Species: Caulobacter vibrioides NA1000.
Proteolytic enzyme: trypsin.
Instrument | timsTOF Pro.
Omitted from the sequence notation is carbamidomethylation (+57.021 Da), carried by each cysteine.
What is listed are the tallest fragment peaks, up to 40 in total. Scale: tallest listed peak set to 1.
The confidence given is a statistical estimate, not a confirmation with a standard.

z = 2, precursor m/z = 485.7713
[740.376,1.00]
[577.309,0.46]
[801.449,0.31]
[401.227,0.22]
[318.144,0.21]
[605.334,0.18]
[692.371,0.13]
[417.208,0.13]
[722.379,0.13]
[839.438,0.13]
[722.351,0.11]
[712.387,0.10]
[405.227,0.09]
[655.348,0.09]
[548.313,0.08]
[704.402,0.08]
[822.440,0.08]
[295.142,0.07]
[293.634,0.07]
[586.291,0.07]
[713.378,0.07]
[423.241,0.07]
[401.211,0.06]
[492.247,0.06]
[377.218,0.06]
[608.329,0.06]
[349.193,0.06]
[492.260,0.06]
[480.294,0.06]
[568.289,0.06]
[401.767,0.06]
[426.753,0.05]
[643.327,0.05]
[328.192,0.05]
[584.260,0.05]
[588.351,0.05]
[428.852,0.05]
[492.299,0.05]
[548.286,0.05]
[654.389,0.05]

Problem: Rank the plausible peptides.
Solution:
#1 KFFPGYVL	90%

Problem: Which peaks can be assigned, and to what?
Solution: 548.313 [y5]; 423.241 [b3]; 577.309 [b5]; 740.376 [b6]; 839.438 [b7]; 405.227 [b3-H2O]; 722.379 [b6-H2O]; 295.142 [int FF]; 318.144 [int PGY]

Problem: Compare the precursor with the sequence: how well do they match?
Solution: The calculated m/z comes out at 485.7735, for an error of -4.5 ppm.

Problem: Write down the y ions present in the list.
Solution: y5.

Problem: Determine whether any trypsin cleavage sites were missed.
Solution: 1 altogether: after K1.